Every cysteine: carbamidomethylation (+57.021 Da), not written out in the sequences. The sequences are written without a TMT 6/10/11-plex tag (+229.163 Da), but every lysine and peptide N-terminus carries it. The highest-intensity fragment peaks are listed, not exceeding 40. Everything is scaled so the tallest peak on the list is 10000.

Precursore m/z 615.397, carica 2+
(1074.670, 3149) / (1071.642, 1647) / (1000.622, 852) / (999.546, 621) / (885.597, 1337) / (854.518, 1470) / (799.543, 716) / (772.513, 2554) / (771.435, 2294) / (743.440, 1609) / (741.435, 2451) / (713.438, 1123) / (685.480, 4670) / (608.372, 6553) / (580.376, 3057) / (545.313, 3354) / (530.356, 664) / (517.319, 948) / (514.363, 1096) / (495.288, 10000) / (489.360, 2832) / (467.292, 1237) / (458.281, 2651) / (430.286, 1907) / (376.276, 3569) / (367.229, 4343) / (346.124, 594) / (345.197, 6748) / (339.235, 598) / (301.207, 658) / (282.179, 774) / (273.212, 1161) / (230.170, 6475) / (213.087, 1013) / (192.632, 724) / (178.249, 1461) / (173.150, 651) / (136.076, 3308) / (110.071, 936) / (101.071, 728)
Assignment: DISPVLK, 95%
Elemental formula: C51[13C]8H102N10[15N]2O15
Theoretical neutral mass: 1228.7797 Da
Explained intensity: 45%
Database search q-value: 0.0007
Measured neutral mass: 1228.779 Da
Annotated peaks: 230.170 = whole tag; 345.197 = b1; 376.276 = y1; 430.286 = a2; 458.281 = b2; 489.360 = y2; 517.319 = a3; 545.313 = b3; 685.480 = y4; 713.438 = a5; 741.435 = b5; 772.513 = y5; 854.518 = b6; 885.597 = y6

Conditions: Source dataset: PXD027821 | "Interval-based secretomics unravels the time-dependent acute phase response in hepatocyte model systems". Sample source (organism): Homo sapiens. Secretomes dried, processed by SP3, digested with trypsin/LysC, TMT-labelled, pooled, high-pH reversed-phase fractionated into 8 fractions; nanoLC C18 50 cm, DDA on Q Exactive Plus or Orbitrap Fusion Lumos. Conditions of this sample: material: secretome (cell culture supernatant). Peptides were generated by digestion with trypsin.